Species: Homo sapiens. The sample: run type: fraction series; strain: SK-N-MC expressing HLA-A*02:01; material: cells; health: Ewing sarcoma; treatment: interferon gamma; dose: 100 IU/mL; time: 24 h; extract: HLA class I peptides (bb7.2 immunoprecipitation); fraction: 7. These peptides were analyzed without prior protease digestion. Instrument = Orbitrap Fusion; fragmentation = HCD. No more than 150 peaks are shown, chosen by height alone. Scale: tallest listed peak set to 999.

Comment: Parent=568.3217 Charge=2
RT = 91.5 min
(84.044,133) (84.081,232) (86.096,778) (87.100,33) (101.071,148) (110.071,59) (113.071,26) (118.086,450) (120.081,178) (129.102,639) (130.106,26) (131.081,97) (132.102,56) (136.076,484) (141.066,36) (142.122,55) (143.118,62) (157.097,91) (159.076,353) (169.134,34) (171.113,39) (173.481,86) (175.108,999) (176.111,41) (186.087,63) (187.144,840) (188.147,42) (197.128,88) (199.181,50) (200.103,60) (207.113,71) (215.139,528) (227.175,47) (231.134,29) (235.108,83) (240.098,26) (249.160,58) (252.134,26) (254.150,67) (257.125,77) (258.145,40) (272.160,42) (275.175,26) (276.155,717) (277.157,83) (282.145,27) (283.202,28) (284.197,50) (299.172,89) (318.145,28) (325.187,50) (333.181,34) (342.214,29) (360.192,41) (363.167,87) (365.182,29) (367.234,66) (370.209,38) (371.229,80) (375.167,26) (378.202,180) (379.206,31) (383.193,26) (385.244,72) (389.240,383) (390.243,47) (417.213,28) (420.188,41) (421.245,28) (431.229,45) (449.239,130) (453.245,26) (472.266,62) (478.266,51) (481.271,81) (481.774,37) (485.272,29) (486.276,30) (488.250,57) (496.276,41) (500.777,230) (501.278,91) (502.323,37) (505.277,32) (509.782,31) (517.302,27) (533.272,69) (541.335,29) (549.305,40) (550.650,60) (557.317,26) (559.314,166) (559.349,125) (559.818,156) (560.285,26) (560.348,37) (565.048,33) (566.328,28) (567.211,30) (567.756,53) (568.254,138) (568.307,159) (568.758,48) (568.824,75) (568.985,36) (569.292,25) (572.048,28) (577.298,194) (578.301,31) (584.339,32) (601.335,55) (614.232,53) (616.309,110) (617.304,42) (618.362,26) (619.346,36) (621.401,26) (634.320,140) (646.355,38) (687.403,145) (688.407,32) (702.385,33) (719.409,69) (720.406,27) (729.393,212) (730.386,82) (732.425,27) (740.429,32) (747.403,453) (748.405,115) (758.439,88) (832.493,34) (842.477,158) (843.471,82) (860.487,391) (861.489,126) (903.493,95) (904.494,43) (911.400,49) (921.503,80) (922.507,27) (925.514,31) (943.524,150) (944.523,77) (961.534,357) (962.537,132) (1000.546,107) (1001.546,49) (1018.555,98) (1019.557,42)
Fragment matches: [(118.086, "y1 +V"), (175.108, "y2 +G"), (276.155, "y3 +T"), (389.240, "y4 +L"), (502.323, "y5 +L"), (559.349, "y6 +G"), (687.403, "y7 +Q"), (758.439, "y8 +A"), (921.503, "y9 +Y"), (215.139, "b2 +TL"), (378.202, "b3 +Y"), (449.239, "b4 +A"), (577.298, "b5 +Q"), (634.320, "b6 +G"), (747.403, "b7 +L"), (860.487, "b8 +L"), (961.534, "b9 +T"), (1018.555, "b10 +G"), (157.097, "y2-H2O"), (258.145, "y3-H2O"), (371.229, "y4-H2O"), (541.335, "y6-H2O"), (740.429, "y8-H2O"), (903.493, "y9-H2O"), (197.128, "b2-H2O"), (360.192, "b3-H2O"), (431.229, "b4-H2O"), (616.309, "b6-H2O"), (729.393, "b7-H2O"), (842.477, "b8-H2O"), (943.524, "b9-H2O"), (1000.546, "b10-H2O"), (187.144, "a2"), (421.245, "a4"), (549.305, "a5"), (719.409, "a7"), (832.493, "a8"), (559.314, "precursor-H2O++"), (131.081, "TG-CO internal"), (141.066, "TG-H2O internal"), (143.118, "GL-CO internal"), (159.076, "TG internal"), (171.113, "GL internal"), (186.087, "QG internal"), (199.181, "LL-CO internal"), (200.103, "AQ internal"), (207.113, "YA-CO internal"), (227.175, "LL internal"), (235.108, "YA internal"), (249.160, "LY-CO internal"), (254.150, "LTG-H2O internal"), (257.125, "AQG internal"), (272.160, "LTG internal"), (277.157, "LY internal"), (284.197, "GLL internal"), (299.172, "QGL internal"), (363.167, "YAQ internal"), (370.209, "AQGL internal"), (385.244, "GLLT internal"), (420.188, "YAQG internal"), (84.044, "Imm-Q-NH3"), (86.096, "Imm-L/I"), (101.071, "Imm-Q"), (136.076, "Imm-Y"), (87.100, "Imm-L/I iso1"), (176.111, "y2 iso1"), (188.147, "a2 iso1"), (379.206, "b3 iso1"), (390.243, "y4 iso1"), (559.818, "precursor-H2O++ iso1"), (560.348, "y6 iso1"), (578.301, "b5 iso1"), (688.407, "y7 iso1"), (720.406, "a7 iso1"), (748.405, "b7 iso1"), (861.489, "b8 iso1"), (904.494, "y9-H2O iso1"), (922.507, "y9 iso1"), (944.523, "b9-H2O iso1"), (962.537, "b9 iso1"), (1001.546, "b10-H2O iso1"), (1019.557, "b10 iso1")]
Match: TLYAQGLLTGV
Match confidence: almost certain
Modified residues: none
Elemental formula: C52H86N12O16
Theoretical neutral mass: 1134.6285 Da
Precursor mass error: +0.3 ppm
Matched intensity: 75%
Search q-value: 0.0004
Protein match: Actin-related protein 2 (ACTR2, P61160)
Taxon: Homo sapiens
Observed mass: 1134.629 Da